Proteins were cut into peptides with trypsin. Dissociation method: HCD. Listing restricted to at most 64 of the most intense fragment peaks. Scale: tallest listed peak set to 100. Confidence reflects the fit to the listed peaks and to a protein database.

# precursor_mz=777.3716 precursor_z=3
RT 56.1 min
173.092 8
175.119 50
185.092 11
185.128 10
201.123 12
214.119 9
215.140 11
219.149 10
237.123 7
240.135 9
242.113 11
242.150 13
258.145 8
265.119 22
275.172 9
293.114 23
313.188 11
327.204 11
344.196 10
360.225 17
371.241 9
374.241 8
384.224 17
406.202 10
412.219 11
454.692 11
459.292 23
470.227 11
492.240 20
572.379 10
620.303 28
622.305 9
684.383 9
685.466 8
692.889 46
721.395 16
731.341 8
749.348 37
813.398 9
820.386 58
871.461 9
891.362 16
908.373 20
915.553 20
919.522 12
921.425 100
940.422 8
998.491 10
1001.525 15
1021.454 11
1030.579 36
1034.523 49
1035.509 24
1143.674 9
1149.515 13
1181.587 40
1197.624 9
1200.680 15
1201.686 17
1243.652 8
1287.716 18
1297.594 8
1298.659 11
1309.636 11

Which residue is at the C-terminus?
It is arginine (R).

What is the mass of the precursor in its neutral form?
Multiplying (m/z − 1.00728) by 3 gives a neutral mass of 2329.093 Da.

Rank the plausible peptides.
YESSNNAAALQFLTAEQTTDR - 0.99

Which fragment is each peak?
y8: 921.425
y7: 820.386
y1: 175.119
y9: 1034.523
y10: 1181.587
y6: 749.348
y5: 620.303
b2: 293.114
a2: 265.119
b9: 908.373
y4: 492.240
int. AALQ: 384.224
b9-NH3: 891.362
b11: 1149.515
int. LQ: 242.150
int. AAAL: 327.204
b10: 1021.454
int. ALQ: 313.188
int. LT: 215.140
y11: 1309.636
int. AL: 185.128
int. AAA: 214.119
y6-H2O: 731.341
int. TA: 173.092

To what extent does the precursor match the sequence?
Using the theoretical m/z of 777.3680, one obtains an error of +4.6 ppm.

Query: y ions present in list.
y1, y4, y5, y6, y7, y8, y9, y10 and y11.

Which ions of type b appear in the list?
b2, b9, b10 and b11.

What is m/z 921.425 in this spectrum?
At m/z 921.425 the ion is y8, which denotes the last 8 residues (TAEQTTDR), charge 1+.